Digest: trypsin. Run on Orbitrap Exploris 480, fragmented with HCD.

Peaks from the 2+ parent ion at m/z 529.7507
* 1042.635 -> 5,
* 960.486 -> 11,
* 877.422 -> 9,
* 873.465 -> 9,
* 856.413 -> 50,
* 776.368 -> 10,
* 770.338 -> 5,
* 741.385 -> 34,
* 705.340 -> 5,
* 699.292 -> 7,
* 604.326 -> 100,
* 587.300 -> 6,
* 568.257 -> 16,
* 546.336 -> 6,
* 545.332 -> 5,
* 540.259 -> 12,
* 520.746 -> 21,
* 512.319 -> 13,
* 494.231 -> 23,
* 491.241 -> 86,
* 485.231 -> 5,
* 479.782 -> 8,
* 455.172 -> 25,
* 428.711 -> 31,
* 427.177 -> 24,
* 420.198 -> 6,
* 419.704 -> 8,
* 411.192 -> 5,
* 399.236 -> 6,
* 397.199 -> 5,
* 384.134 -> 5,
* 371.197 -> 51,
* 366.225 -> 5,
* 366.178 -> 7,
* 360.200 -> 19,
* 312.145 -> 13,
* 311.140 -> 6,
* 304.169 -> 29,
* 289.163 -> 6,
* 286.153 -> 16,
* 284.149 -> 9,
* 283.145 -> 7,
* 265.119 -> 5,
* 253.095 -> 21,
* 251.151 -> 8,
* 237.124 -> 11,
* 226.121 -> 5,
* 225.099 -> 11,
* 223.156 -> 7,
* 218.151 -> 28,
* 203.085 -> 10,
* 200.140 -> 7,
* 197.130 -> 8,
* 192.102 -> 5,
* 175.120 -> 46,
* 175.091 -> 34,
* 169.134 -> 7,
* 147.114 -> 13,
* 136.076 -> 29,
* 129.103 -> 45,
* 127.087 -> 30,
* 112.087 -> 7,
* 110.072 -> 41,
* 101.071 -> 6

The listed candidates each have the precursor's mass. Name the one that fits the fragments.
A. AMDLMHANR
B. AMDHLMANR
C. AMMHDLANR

B, AMDHLMANR. Matches (b and y ions) = 11 for A, 15 for B and 9 for C.

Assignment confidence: 0.99
What each peak is:
y1	175.120
y2	289.163
y3	360.200
y4	491.241
y5	604.326
y6	741.385
y6++	371.197
y7	856.413
y7++	428.711
y8++	494.231
b2	203.085
b4	455.172
b5	568.257
b6	699.292
b7	770.338
y5-NH3	587.300
y7-H2O++	419.704
y7-NH3++	420.198
y8-H2O++	485.231
a2	175.091
a4	427.177
a5	540.259
parent-H2O++	520.746
int HL-CO	223.156
int DH-CO	225.099
int HL	251.151
int DH	253.095
int DHL	366.178
int MDH	384.134
imm. H	110.072
imm. R-NH3	112.087